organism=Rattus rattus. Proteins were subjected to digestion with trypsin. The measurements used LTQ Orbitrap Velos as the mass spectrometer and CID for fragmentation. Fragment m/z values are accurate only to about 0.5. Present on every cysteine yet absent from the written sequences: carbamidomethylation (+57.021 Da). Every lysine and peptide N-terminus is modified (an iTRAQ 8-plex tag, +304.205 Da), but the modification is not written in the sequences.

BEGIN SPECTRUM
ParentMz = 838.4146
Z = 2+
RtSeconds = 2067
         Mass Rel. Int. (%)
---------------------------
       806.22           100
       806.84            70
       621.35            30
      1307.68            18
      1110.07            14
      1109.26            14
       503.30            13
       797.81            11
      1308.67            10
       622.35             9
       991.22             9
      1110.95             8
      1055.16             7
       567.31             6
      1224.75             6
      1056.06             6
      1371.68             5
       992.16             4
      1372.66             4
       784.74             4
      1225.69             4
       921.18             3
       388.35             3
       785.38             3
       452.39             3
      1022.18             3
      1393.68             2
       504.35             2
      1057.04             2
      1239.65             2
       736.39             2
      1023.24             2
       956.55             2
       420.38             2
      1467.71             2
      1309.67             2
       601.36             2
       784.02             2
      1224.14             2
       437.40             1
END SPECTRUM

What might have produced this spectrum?
* M[Oxidation]DSTNADALYVR [almost certain, 99%]

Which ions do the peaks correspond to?
567.31 b2
621.35 y5
622.35 y5 isotope
1109.26 y10 or b8-NH3
1224.75 y11
1225.69 y11 isotope
1239.65 b9

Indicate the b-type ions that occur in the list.
b2 and b9.

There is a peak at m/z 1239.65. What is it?
m/z 1239.65: b9, the first 9 residues (MDSTNADAL), charge 1+.

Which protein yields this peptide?
DnaJ homolog subfamily C member 7 (Dnajc7, A0A0G2K435, Rattus norvegicus), residues 290 to 301.

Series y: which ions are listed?
y5 and y11.